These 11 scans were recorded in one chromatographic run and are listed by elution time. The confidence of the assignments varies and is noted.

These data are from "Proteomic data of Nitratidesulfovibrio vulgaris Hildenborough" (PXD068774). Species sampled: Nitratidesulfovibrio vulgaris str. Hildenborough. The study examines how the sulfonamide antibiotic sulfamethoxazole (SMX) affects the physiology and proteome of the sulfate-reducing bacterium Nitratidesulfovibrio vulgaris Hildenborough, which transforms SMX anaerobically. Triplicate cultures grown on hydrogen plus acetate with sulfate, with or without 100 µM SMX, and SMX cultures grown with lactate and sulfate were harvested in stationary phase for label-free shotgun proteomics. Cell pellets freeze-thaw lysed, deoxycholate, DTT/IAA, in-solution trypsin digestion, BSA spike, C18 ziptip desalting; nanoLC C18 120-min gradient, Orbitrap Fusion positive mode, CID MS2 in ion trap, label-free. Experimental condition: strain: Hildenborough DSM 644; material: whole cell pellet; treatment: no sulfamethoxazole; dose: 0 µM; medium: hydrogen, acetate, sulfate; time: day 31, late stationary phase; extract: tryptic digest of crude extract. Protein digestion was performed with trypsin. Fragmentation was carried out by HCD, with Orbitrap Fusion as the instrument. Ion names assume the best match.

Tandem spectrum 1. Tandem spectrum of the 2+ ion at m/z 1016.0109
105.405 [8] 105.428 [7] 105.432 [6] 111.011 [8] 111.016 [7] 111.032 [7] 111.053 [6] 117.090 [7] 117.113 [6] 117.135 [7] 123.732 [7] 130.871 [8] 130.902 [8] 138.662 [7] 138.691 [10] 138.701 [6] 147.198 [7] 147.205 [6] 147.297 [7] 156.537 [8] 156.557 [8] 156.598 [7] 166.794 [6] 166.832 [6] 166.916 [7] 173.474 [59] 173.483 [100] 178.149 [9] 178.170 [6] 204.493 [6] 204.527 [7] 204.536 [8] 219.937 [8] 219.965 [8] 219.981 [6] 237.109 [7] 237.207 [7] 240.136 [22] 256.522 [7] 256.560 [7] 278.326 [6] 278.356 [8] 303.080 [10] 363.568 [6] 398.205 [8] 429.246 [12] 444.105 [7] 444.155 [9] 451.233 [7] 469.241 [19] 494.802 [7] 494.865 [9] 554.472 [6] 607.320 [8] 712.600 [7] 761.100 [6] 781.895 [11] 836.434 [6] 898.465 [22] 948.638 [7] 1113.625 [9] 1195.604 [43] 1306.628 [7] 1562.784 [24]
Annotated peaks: 429.246 -> y4; 898.465 -> y9; 1195.604 -> y12 +PEA; 1562.784 -> y16; 781.895 -> y16++; 398.205 -> b5; 469.241 -> b6 +A; 836.434 -> b10; 1306.628 -> y13-NH3; 451.233 -> b6-H2O; 240.136 -> AAP internal
Candidate peptides:
  SAAPAAPAAQPEAPATEAPKAN, possible, 60%

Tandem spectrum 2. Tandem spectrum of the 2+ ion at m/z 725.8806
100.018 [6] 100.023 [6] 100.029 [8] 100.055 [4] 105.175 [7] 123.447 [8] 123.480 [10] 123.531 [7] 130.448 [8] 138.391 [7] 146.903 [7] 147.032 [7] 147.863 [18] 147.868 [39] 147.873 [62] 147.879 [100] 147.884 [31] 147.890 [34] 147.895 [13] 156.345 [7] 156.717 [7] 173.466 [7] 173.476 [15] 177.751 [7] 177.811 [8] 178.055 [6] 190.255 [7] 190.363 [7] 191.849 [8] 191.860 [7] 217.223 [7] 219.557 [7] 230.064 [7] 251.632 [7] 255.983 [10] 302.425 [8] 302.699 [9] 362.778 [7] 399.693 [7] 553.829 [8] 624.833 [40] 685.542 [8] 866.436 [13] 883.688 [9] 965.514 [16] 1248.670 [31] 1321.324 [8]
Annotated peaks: 866.436 -> y7; 965.514 -> y8 +V; 1248.670 -> y11 +PSV; 624.833 -> y11++
Candidate peptides:
  TTPSVVAFTDKER, probable, 90%
Calculated mass: 1449.7464 Da; Share of listed intensity explained: 15%; Residues the ladder does not order: P3-V5, A7-R13

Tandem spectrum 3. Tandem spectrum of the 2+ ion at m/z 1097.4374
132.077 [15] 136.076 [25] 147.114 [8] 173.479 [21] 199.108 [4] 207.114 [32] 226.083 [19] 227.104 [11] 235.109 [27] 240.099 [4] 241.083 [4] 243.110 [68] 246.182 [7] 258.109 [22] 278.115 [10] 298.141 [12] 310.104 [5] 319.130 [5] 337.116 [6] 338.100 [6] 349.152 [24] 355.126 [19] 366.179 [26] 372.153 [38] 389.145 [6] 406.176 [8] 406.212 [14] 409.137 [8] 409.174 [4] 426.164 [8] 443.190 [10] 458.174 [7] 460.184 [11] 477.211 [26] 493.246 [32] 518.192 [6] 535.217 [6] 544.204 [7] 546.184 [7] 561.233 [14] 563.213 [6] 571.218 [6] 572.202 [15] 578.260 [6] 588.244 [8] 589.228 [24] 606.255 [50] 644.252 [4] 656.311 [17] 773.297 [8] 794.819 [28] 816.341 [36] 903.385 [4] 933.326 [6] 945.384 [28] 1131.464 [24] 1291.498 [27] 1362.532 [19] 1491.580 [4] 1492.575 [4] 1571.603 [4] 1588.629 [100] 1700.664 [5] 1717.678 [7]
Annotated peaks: 147.114 -> y1 +K; 246.182 -> y2 +V; 406.212 -> y3 +C(cam); 493.246 -> y4 +S; 656.311 -> y5 +Y; 816.341 -> y6 +C(cam); 945.384 -> y7 +E; 1131.464 -> y8 +W; 1291.498 -> y9 +C(cam); 1362.532 -> y10 +A; 1491.580 -> y11 +E; 1588.629 -> y12 +P; 794.819 -> y12++; 1717.678 -> y13 +E; 235.109 -> b2 +AY; 349.152 -> b3 +N; 477.211 -> b4 +Q; 606.255 -> b5 +E; 903.385 -> b8 +PEA; 1571.603 -> y12-NH3; 460.184 -> b4-NH3; 588.244 -> b5-H2O; 589.228 -> b5-NH3; 207.114 -> a2; 578.260 -> a5; 199.108 -> EP-CO internal; 227.104 -> EP internal; 240.099 -> QE-H2O internal; 243.110 -> NQ internal; 258.109 -> QE internal; 278.115 -> YN internal; 298.141 -> PEA internal; 372.153 -> NQE internal; 406.176 -> YNQ internal; 458.174 -> PEAC(cam) internal; 535.217 -> YNQE internal; 644.252 -> PEAC(cam)W internal; 773.297 -> PEAC(cam)WE internal; 136.076 -> immonium Y; 1492.575 -> y11 isotope
Candidate peptides:
  AYNQEPEAC(cam)WEC(cam)YSC(cam)VK, confident, 99%
Calculated mass: 2192.8602 Da; Share of listed intensity explained: 77%; Residues the ladder does not order: A1-Y2

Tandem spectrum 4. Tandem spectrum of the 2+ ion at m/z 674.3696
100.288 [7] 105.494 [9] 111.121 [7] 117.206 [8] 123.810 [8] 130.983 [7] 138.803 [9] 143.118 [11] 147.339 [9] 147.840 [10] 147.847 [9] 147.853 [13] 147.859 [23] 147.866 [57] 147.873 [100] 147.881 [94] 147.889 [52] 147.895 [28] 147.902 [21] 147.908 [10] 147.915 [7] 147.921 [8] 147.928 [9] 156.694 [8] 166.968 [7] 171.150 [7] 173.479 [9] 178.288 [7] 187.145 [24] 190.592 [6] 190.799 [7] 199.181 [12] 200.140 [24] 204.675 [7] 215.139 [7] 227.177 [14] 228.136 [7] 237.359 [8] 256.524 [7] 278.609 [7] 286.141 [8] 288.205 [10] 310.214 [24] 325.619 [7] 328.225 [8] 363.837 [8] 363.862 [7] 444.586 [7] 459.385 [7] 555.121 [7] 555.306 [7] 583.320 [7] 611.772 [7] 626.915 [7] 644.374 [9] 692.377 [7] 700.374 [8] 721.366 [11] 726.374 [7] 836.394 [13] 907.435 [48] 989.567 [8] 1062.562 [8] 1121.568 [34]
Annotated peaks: 721.366 -> y7; 836.394 -> y8 +D; 907.435 -> y9 +A; 1121.568 -> y11 +TI; 227.177 -> b2 +IL; 328.225 -> b3 +T; 310.214 -> b3-H2O; 199.181 -> a2
Candidate peptides:
  ILTIADTGVGMTR, probable, 90%
Calculated mass: 1346.7228 Da; Share of listed intensity explained: 17%; Residues the ladder does not order: T7-R13

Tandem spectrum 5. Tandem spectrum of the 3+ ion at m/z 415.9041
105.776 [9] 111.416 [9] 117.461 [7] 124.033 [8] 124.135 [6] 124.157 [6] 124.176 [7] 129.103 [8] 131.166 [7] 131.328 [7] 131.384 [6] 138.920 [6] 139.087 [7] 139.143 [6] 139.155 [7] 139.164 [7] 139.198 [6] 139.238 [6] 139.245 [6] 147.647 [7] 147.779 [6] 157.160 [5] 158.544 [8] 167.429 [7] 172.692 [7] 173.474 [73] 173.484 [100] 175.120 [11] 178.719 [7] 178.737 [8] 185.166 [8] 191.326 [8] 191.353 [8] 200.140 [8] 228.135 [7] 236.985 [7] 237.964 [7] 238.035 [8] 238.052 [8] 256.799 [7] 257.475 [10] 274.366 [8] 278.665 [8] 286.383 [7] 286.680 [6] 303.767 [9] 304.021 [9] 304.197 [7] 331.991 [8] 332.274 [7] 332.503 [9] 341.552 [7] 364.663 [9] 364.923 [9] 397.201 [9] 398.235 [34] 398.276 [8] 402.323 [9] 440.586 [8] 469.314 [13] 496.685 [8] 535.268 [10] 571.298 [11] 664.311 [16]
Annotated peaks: 175.120 -> y1 +R; 535.268 -> y4 +TMQ; 664.311 -> y5 +E; 469.314 -> b4; 398.235 -> b7-NH3++
Candidate peptides:
  LKNIIETMQR, probable, 90%
Calculated mass: 1244.6911 Da; Share of listed intensity explained: 12%; Residues the ladder does not order: L1-I4, T7-Q9

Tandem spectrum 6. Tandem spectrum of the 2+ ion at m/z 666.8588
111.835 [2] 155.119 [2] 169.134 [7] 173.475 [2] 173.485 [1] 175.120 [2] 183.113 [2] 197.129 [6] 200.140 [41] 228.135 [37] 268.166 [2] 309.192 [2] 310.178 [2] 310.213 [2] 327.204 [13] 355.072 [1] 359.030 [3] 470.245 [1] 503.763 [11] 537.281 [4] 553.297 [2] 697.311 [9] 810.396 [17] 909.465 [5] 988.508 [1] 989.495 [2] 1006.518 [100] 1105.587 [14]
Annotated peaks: 175.120 -> y1 +R; 537.281 -> y5; 697.311 -> y6 +C(cam); 810.396 -> y7 +L; 909.465 -> y8 +V; 1006.518 -> y9 +P; 503.763 -> y9++; 1105.587 -> y10 +V; 553.297 -> y10++; 228.135 -> b2 +NI; 327.204 -> b3 +V; 988.508 -> y9-H2O; 989.495 -> y9-NH3; 309.192 -> b3-H2O; 310.178 -> b3-NH3; 200.140 -> a2; 169.134 -> VP-CO internal; 197.129 -> VP internal; 310.213 -> IVP internal; 470.245 -> PVLC(cam) internal
Candidate peptides:
  NIVPVLC(cam)GSAFR, confident, 99%
Calculated mass: 1331.7020 Da; Share of listed intensity explained: 95%; Residues the ladder does not order: N1-I2, G8-F11

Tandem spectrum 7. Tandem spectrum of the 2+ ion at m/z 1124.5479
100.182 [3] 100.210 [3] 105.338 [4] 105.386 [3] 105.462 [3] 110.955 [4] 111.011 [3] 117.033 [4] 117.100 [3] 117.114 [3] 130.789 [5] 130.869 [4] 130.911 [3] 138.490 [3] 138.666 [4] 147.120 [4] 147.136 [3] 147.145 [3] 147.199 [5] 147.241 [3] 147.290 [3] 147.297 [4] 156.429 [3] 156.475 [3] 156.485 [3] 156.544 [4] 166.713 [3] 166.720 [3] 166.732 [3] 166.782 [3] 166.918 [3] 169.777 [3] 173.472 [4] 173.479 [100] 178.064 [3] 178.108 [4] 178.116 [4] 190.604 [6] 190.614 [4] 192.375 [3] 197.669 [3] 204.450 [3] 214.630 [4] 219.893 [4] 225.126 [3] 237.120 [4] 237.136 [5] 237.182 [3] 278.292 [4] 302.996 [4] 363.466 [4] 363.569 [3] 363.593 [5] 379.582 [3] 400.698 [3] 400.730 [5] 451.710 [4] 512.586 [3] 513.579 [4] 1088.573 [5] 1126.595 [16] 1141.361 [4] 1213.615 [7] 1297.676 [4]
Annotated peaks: 1126.595 -> y12; 1213.615 -> y13 +S
Candidate peptides:
  FTGWTDVDLSPAGEAEALAAAR, possible, 60%

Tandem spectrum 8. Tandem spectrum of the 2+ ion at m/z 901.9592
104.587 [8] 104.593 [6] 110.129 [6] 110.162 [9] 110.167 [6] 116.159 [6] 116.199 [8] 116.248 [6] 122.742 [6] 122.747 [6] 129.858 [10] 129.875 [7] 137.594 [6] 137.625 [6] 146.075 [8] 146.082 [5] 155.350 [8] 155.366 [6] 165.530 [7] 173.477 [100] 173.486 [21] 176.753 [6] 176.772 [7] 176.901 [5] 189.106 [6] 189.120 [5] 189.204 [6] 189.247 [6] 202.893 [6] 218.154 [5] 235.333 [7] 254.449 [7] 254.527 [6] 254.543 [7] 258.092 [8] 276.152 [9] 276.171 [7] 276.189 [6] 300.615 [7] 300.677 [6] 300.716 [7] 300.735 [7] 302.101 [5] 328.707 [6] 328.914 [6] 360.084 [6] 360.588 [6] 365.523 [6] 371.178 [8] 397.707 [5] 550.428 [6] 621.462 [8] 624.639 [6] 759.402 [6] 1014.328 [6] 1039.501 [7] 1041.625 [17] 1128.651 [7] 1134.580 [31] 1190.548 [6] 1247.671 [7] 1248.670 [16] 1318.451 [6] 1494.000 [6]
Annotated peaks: 759.402 -> y7; 1134.580 -> y10 +FID; 1247.671 -> y11 +I
Candidate peptides:
  NAPC(cam)LIFIDEIDAVGR, possible, 60%

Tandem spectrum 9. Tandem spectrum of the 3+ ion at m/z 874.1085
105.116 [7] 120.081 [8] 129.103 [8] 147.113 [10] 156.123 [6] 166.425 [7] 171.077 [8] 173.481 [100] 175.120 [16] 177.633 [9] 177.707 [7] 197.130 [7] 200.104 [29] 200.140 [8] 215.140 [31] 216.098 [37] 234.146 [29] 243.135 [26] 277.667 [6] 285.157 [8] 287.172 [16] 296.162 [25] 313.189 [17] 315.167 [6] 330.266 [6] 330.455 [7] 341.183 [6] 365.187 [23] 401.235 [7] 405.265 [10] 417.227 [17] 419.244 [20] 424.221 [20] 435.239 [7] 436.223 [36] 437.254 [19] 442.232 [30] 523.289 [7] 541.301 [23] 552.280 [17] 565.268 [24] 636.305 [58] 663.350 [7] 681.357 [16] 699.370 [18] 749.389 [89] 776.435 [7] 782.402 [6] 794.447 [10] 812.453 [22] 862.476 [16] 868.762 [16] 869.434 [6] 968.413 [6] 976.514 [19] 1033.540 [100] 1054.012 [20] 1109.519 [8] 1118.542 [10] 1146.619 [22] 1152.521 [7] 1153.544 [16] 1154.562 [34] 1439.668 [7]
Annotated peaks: 147.113 -> y1 +K; 234.146 -> y2 +S; 365.187 -> y3 +M; 436.223 -> y4 +A; 565.268 -> y5 +E; 636.305 -> y6 +A; 749.389 -> y7 +I; 862.476 -> y8 +I; 976.514 -> y9 +N; 1033.540 -> y10 +G; 1146.619 -> y11 +I; 243.135 -> b2 +EI; 442.232 -> b4 +AQ; 541.301 -> b5 +V; 699.370 -> b7 +GT; 812.453 -> b8 +I; 129.103 -> y1-H2O; 296.162 -> b3-H2O; 424.221 -> b4-H2O; 523.289 -> b5-H2O; 681.357 -> b7-H2O; 794.447 -> b8-H2O; 215.140 -> a2; 200.104 -> AQ internal; 285.157 -> QVG internal; 313.189 -> IAQ internal
Candidate peptides:
  EIAQVGTISANSDSTIGNIIAEAMSK, confident, 99%
Calculated mass: 2619.3062 Da; Share of listed intensity explained: 58%; Residues the ladder does not order: E1-I2, A3-Q4, G6-T7, S9-T15

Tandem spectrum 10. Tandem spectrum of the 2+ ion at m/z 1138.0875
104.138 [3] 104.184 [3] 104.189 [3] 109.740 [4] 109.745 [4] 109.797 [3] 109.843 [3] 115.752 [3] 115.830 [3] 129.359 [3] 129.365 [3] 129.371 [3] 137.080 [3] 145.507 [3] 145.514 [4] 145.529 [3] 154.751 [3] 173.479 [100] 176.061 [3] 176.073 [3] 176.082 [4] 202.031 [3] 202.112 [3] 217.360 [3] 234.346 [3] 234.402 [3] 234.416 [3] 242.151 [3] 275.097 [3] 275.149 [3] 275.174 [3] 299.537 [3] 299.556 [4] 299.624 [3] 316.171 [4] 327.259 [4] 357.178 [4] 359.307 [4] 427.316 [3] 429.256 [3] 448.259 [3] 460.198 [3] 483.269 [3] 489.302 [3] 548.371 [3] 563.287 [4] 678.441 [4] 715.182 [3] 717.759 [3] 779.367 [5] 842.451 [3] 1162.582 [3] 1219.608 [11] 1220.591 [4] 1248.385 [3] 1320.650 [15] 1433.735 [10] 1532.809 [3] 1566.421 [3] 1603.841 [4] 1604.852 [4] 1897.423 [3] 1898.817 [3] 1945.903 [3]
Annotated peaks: 448.259 -> y4; 563.287 -> y5 +D; 779.367 -> y7 +SE; 1162.582 -> y11; 1219.608 -> y12 +G; 1320.650 -> y13 +T; 1433.735 -> y14 +L; 1532.809 -> y15 +V; 1603.841 -> y16 +A; 316.171 -> b3 +AML; 842.451 -> b8; 357.178 -> LQD internal; 1604.852 -> y16 isotope
Candidate peptides:
  AMLQDIAVLTGGQVVSEDMGIK, probable, 90%
Calculated mass: 2274.1600 Da; Share of listed intensity explained: 23%; Residues the ladder does not order: A1-L3, Q4-I6, G12-V15, S16-E17, M19-K22

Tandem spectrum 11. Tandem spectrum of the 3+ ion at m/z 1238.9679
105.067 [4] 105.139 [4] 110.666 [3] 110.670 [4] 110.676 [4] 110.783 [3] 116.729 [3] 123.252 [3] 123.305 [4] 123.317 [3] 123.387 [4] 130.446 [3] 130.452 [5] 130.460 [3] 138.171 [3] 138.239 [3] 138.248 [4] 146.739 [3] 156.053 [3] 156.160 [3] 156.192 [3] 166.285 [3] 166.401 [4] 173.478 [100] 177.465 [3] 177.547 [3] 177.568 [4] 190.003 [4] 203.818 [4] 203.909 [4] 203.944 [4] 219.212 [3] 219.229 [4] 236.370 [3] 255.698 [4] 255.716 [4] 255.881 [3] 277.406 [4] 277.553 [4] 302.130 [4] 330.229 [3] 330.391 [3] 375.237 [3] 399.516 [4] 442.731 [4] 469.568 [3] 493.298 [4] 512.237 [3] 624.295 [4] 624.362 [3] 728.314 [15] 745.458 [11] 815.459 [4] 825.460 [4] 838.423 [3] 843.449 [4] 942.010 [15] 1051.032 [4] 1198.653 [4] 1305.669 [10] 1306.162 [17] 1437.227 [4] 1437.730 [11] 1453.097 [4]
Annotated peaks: 375.237 -> y3 +LSR; 745.458 -> y7; 942.010 -> y18++; 1305.669 -> y25++; 843.449 -> b9; 825.460 -> b9-H2O; 1306.162 -> y25++ isotope
Candidate peptides:
  GSITSVQAVYVPADDLTDPAPATTFSHLDGTLVLSR, possible, 60%